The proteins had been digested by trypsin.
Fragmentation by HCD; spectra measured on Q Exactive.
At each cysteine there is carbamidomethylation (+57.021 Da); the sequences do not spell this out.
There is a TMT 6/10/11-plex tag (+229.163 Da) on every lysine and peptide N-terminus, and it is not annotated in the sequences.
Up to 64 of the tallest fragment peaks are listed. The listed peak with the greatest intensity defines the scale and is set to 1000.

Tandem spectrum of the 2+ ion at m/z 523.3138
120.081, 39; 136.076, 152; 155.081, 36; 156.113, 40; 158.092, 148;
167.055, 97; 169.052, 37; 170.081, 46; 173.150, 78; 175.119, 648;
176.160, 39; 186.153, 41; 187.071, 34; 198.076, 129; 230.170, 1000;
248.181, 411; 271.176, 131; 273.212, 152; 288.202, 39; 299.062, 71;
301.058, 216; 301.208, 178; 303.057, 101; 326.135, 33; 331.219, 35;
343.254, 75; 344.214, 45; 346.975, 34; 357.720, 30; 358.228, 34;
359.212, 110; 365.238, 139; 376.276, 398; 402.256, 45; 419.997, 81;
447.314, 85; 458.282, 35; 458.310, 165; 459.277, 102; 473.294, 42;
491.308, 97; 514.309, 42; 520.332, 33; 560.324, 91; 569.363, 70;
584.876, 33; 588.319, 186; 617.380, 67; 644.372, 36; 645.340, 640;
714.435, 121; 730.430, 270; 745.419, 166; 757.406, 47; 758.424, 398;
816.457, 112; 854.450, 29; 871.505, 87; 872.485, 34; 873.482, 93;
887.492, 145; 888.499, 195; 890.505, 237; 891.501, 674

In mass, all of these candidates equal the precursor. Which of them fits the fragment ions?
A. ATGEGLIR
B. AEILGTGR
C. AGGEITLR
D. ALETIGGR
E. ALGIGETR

A. Tally of matched b and y ions: 12 for A, 4 for B, 7 for C, 5 for D and 4 for E.

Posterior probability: 0.99
Fragment ions:
| m/z | ion |
|---|---|
| 158.092 | y1-NH3 |
| 175.119 | y1 |
| 230.170 | cleaved tag |
| 271.176 | y2-NH3 |
| 273.212 | a1 |
| 288.202 | y2 |
| 301.208 | b1 |
| 402.256 | b2 |
| 458.310 | y4 |
| 459.277 | b3 |
| 514.309 | precursor-H2O^2+ |
| 560.324 | a4 |
| 588.319 | b4 |
| 644.372 | y6 |
| 645.340 | b5 |
| 730.430 | a6 |
| 745.419 | y7 |
| 758.424 | b6 |
| 871.505 | b7 |